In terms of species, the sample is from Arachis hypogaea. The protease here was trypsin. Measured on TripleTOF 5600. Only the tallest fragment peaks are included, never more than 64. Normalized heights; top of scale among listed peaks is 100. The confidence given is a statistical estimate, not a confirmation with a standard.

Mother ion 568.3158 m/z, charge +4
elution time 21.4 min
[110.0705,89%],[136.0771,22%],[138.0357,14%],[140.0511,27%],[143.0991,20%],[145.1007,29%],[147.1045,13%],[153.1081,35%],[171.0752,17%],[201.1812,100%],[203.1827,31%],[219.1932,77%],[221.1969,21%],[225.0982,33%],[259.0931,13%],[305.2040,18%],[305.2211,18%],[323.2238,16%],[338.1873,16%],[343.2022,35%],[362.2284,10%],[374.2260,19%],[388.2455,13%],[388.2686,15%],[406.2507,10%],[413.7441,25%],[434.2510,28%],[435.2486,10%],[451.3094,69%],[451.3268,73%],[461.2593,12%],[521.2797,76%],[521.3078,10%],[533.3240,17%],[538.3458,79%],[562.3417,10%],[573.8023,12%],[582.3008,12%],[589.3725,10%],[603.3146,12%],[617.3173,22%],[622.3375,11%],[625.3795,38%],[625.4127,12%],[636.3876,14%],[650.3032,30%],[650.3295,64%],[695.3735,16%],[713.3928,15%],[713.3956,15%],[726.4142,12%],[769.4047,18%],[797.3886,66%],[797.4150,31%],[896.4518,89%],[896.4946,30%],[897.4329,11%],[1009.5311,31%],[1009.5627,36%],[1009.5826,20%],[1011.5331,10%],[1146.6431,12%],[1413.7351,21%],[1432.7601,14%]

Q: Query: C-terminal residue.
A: K, that is, lysine.

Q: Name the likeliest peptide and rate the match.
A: {"[iTRAQ8plex]-TDEFVIHSPTLTSSK[iTRAQ8plex]": "99%"}

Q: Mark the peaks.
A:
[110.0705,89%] imm. H,[136.0771,22%] none,[138.0357,14%] none,[140.0511,27%] none,[143.0991,20%] none,[145.1007,29%] none,[147.1045,13%] none,[153.1081,35%] none,[171.0752,17%] none,[201.1812,100%] none,[203.1827,31%] none,[219.1932,77%] none,[221.1969,21%] none,[225.0982,33%] none,[259.0931,13%] none,[305.2040,18%] none,[305.2211,18%] none,[323.2238,16%] none,[338.1873,16%] none,[343.2022,35%] none,[362.2284,10%] none,[374.2260,19%] none,[388.2455,13%] none,[388.2686,15%] none,[406.2507,10%] b1,[413.7441,25%] none,[434.2510,28%] none,[435.2486,10%] none,[451.3094,69%] none,[451.3268,73%] y1,[461.2593,12%] none,[521.2797,76%] b2,[521.3078,10%] none,[533.3240,17%] none,[538.3458,79%] y2,[562.3417,10%] none,[573.8023,12%] b7++,[582.3008,12%] none,[589.3725,10%] none,[603.3146,12%] none,[617.3173,22%] b8++,[622.3375,11%] y14+++,[625.3795,38%] y3,[625.4127,12%] none,[636.3876,14%] none,[650.3032,30%] none,[650.3295,64%] b3,[695.3735,16%] none,[713.3928,15%] none,[713.3956,15%] none,[726.4142,12%] y4,[769.4047,18%] none,[797.3886,66%] b4,[797.4150,31%] none,[896.4518,89%] b5,[896.4946,30%] none,[897.4329,11%] none,[1009.5311,31%] none,[1009.5627,36%] b6,[1009.5826,20%] none,[1011.5331,10%] none,[1146.6431,12%] none,[1413.7351,21%] b10-H2O,[1432.7601,14%] none